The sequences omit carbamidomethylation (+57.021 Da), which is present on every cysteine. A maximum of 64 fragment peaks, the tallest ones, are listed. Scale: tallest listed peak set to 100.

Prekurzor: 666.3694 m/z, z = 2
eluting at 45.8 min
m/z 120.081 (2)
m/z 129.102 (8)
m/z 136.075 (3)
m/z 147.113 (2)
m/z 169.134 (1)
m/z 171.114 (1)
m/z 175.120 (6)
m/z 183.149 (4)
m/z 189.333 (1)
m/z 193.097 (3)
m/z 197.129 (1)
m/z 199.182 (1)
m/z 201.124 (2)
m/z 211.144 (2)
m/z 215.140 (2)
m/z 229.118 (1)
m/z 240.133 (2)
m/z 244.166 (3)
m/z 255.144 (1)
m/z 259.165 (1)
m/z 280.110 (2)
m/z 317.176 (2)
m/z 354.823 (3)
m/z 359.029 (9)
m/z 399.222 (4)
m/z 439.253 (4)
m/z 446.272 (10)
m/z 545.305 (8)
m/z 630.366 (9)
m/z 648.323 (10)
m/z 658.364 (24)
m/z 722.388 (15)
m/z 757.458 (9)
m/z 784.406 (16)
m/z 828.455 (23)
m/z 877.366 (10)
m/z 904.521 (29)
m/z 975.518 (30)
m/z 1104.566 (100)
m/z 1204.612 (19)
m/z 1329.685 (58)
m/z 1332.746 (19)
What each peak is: y_1 +R = 175.120 | y_4 +LAS = 446.272 | y_6 +PD = 658.364 | y_8 +GL = 828.455 | y_9 +F = 975.518 | y_10 +E = 1104.566 | b_2-NH3 = 211.144 | internal-GL = 171.114 | internal-VE-CO = 201.124 | internal-VE = 229.118 | internal-LPDL = 439.253 | immonium F = 120.081
Candidates, best first:
- KVEFGLPDLASR - very high
Modified residues: none
Chemical formula: C60H98N16O18
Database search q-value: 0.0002
Observed mass: 1330.724 Da

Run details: Species of origin: Chlamydomonas reinhardtii. Digestion protease: trypsin. Instrument = Q Exactive HF.